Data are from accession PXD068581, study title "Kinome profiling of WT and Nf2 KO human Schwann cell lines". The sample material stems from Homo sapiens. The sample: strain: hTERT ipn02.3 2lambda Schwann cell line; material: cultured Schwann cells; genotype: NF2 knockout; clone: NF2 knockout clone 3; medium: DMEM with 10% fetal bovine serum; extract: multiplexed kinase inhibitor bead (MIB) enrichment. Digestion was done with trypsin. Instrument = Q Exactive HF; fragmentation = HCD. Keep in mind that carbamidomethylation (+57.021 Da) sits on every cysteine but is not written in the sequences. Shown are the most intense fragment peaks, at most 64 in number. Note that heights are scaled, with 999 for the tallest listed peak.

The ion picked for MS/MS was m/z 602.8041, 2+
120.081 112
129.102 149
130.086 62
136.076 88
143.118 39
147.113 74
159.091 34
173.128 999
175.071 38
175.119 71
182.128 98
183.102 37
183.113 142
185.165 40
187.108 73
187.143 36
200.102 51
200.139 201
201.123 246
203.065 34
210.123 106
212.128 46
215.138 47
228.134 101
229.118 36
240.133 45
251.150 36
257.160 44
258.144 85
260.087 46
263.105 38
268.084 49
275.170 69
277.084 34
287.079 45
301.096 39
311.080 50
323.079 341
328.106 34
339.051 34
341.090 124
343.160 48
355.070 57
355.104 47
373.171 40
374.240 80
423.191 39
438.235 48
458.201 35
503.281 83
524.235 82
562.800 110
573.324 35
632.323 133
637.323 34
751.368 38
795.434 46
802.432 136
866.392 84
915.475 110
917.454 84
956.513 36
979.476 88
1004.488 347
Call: SLSDGLEEVQK - confident, 99%
Modifications: none
Formula: C50H85N13O21
Bond coverage: 8 of 10
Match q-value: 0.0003
Protein match: Metaxin-2 (MTX2, O75431)
Precursor neutral mass: 1203.594 Da
Termini: one end was not made by the enzyme
Assigned peaks:
173.13: a(2)
1004.49: y(9)
201.12: b(2)
200.14: internal VQ-CO
129.10: y(1)-H2O
183.11: b(2)-H2O
802.43: y(7)
632.32: y(5)
228.13: internal VQ
258.14: y(2)-NH3
917.45: y(8)
503.28: y(4)
374.24: y(3)
147.11: y(1)
275.17: y(2)
130.09: y(1)-NH3
260.09: internal SDG
257.16: y(2)-H2O
373.17: internal LSDG
175.07: internal SD-CO
229.12: internal EV
203.07: internal SD